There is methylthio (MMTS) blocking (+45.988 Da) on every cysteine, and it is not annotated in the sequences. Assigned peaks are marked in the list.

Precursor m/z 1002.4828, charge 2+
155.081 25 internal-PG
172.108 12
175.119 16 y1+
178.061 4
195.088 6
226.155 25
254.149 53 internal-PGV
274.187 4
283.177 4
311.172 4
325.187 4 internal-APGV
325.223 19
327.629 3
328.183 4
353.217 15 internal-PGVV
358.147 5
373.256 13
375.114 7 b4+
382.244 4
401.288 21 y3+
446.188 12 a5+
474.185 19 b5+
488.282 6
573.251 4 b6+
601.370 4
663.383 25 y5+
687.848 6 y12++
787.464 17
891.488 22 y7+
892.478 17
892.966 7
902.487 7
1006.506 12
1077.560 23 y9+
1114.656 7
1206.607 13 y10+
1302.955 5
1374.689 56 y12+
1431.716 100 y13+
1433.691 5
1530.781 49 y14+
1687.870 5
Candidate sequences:
1. CAPGVVGPAEADIDFDIIR [near certain, 99%]
Precursor error: +0.9 ppm
Explained intensity: 70%
Cleavages seen: 10 of 18
Measured neutral mass: 2002.951 Da
Stretches of unproven order: C1-G4, P8-A9, A11-D12, I13-D14, F15-D16

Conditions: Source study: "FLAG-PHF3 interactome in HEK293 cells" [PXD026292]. Sample organism: Homo sapiens. The study identifies PHF3 as a reader of the phosphorylated RNA polymerase II C-terminal domain and a regulator of transcription and mRNA stability. This dataset maps the PHF3 interactome: FLAG-tagged PHF3 was transiently expressed in HEK293T cells and immunoprecipitated with anti-FLAG beads, with empty-vector immunoprecipitations as controls, across several independent experiments. Experimental condition: strain: HEK293T; material: cells (anti-FLAG immunoprecipitate); treatment: empty vector control; time: 48 h after transfection; extract: glycine eluate, trypsin digest. Protein digestion was performed with trypsin. The mass spectrometer used was Q Exactive, with HCD as the fragmentation method.